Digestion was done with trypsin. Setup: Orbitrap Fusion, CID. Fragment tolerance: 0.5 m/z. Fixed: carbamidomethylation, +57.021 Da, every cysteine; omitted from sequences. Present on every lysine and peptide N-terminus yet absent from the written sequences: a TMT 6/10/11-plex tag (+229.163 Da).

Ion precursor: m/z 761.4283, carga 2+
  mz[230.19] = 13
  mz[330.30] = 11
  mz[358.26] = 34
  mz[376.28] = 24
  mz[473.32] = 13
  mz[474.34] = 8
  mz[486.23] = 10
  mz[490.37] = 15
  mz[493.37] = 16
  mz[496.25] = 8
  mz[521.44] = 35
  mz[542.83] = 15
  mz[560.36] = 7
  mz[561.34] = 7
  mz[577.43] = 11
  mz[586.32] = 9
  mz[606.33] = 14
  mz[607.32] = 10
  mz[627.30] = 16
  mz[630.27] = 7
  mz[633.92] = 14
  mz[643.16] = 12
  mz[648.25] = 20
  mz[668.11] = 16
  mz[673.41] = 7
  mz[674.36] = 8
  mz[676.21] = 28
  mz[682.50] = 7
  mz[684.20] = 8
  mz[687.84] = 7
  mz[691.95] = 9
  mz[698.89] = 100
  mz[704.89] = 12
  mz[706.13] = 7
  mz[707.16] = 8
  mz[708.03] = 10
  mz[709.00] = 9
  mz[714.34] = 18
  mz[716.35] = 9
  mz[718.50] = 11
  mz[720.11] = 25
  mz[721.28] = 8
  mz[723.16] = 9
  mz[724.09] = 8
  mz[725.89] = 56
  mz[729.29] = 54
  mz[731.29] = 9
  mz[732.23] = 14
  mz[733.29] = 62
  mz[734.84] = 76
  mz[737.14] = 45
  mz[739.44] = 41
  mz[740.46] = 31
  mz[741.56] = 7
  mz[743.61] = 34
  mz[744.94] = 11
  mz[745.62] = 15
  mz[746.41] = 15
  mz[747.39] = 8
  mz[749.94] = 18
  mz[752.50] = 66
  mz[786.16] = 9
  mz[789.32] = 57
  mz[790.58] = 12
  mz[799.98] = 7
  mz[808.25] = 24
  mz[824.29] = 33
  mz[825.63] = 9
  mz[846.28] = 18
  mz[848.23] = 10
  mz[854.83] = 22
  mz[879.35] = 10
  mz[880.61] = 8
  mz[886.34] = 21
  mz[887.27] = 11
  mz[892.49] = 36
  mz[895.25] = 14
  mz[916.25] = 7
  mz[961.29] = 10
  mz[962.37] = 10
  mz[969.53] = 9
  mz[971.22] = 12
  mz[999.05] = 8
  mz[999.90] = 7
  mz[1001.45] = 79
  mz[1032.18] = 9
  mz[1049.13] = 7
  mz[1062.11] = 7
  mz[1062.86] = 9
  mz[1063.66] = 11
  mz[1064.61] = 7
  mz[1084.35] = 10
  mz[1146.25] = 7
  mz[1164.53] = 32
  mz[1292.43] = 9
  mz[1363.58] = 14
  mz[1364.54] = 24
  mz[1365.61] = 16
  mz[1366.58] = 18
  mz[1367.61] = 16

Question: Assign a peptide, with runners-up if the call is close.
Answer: QYPDIWNK
Probability: 95%
Next best: none

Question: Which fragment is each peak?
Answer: 376.28 (y1) | 490.37 (y2) | 676.21 (y3) | 789.32 (y4) | 1001.45 (y6) | 1164.53 (y7) | 521.44 (b2) | 733.29 (b4) | 846.28 (b5) | 716.35 (b4-NH3) | 330.30 (a1) | 358.26 (b1 or y1-H2O) | 752.50 (p-H2O 2+)

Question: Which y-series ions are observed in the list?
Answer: y1, y2, y3, y4, y6 and y7.

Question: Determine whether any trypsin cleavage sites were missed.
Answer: Count: 0.

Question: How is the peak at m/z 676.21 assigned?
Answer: The ion y3 accounts for m/z 676.21: the last 3 residues (WNK), charge 1+.

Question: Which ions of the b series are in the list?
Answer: b2, b4 and b5.